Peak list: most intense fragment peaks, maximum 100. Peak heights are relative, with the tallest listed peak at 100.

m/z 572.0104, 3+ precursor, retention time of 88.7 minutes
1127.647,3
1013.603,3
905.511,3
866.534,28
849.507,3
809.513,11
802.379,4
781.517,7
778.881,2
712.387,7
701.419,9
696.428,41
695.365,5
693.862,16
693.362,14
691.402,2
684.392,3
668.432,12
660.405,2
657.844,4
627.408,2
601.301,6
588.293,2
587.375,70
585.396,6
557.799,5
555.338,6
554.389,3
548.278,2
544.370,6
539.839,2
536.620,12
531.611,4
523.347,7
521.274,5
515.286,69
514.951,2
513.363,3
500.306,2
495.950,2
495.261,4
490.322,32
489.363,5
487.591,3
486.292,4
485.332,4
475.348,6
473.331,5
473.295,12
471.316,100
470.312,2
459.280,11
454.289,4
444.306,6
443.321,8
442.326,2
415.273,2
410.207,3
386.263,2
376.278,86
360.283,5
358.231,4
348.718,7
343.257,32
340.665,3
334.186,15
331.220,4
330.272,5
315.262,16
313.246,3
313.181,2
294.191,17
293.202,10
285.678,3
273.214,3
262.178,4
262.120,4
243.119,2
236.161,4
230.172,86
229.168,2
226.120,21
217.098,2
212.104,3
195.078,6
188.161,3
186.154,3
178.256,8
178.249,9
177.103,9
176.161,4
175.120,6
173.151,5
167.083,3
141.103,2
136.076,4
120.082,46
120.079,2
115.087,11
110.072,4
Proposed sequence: [+229.1629]-LQPQLGFNPNK[+229.1629] 99%
Chemical formula: C73[13C]8H130N18[15N]2O20
Theoretical neutral mass: 1712.9979 Da
Backbone bonds with an ion: 9 of 10
Organism: Desulfitobacterium hafniense
Neutral mass: 1713.009 Da
Stretches of unproven order: P3-Q4
What each peak is:
- 471.316: b2
- 376.278: y1
- 230.172: whole tag
- 587.375: y3
- 120.082: imm(F)
- 696.428: b4
- 490.322: y2
- 343.257: b1
- 866.534: b6
- 226.120: int(QP)
- 294.191: y3++
- 315.262: a1
- 473.295: y2-NH3
- 668.432: a4
- 809.513: b5
- 701.419: y4
- 443.321: a2
- 781.517: a5
- 454.289: b2-NH3
- 262.120: int(FN)
- 1127.647: b8
- 1013.603: b7
- 212.104: int(NP)
- 684.392: y4-NH3
- 905.511: y6
- 849.507: b6-NH3
- 285.678: y3-NH3++

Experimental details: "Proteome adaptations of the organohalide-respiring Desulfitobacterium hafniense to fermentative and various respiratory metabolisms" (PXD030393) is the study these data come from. The sample is from Desulfitobacterium hafniense DCB-2. Protease used: trypsin. These are HCD spectra acquired on Orbitrap Fusion Lumos.